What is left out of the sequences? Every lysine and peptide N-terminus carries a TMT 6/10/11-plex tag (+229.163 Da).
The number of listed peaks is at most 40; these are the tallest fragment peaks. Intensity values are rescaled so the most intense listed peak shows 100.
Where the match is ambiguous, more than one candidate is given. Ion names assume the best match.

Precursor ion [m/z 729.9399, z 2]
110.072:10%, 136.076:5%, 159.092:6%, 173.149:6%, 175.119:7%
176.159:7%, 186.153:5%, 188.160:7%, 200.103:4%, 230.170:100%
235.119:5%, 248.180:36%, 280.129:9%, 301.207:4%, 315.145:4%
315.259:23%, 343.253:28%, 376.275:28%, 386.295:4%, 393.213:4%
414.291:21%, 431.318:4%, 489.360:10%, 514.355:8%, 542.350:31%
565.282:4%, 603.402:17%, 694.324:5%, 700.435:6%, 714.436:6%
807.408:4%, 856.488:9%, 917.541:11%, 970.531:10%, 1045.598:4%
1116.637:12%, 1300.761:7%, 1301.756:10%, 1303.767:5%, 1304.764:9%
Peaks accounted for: 376.275 y1+ +K, 489.360 y2+ +L, 603.402 y3+ +N, 917.541 y5+ +WQ, 1045.598 y6+ +Q, 1116.637 y7+ +A, 343.253 b1+ +I, 414.291 b2+ +A, 542.350 b3+ +Q, 856.488 b5+ +WQ, 970.531 b6+ +N, 714.436 y4-NH3+, 315.259 a1+, 386.295 a2+, 514.355 a3+, 200.103 int AQ, 315.145 int QW, 159.092 imm(W), 230.170 intact tag
Best match: IAQWQNLK
Confidence: confident
PTMs: only the fixed ones | Chemical formula: C62[13C]8H113N15[15N]2O16 | Calculated monoisotopic mass: 1457.8760 Da | Precursor mass error: -7.4 ppm | Explained intensity: 68% | From protein: Alpha-2-macroglobulin (A2M, F6RI47) | Neutral mass: 1457.865 Da | Stretches of unproven order: W4-Q5

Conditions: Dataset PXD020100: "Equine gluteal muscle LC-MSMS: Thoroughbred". The sample under study is from Equus caballus. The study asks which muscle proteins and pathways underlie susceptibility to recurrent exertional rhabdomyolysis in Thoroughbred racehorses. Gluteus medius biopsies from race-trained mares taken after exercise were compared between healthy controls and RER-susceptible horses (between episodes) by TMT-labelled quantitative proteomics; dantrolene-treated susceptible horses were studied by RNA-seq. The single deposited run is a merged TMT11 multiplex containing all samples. The sample: strain: Thoroughbred; material: gluteus medius muscle; mixed groups: 5 RER-susceptible and 5 control horses in one TMT11 multiplex. enzyme=trypsin. The peptides were measured on Q Exactive HF.